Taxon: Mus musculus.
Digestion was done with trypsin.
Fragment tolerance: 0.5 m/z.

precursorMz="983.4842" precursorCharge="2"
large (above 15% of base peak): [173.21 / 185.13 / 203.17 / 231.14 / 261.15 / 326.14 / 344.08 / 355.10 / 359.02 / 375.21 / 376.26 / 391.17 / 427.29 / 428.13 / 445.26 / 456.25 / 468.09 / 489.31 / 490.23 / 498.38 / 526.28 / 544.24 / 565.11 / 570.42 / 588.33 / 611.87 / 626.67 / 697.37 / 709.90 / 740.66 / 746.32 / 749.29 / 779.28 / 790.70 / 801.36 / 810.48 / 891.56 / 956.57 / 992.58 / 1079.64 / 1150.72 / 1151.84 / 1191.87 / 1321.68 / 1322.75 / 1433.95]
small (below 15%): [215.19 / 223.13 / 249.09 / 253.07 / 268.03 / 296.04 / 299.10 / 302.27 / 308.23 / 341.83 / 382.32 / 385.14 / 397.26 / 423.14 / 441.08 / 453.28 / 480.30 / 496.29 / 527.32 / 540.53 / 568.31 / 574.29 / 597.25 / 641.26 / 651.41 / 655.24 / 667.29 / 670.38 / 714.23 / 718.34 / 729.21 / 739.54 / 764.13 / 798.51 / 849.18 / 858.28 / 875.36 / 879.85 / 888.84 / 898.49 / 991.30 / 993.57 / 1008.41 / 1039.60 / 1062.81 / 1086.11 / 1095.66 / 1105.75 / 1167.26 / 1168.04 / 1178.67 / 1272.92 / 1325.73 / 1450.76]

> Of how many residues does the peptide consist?
Peptide length = 19 residues.

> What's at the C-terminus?
Lysine, K.

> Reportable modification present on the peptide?
None to report.

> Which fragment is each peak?
203.17 is a2, 231.14 is b2, 261.15 is y2, 326.14 is b3-H2O, 344.08 is b3, 376.26 is y3, 427.29 is b4-H2O, 445.26 is b4, 489.31 is y4, 498.38 is b5-H2O, 540.53 is y10++, 588.33 is y5, 891.56 is y8, 992.58 is y9, 993.57 is y9 13C, 1079.64 is y10, 1150.72 is y11, 1151.84 is y11 13C, 1321.68 is y13, 1450.76 is y14

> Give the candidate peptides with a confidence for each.
1. TEITAEGNASTTTTVIDNK, probability 99%

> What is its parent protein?
Triadin (Trdn, E9Q9K5), residues 2 to 20.

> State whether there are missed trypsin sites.
Zero.

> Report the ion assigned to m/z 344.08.
Identity of m/z 344.08: b3 - the first 3 residues (TEI), charge 1+.

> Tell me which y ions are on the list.
y2, y3, y4, y5, y8, y9, y10, y11, y13 and y14.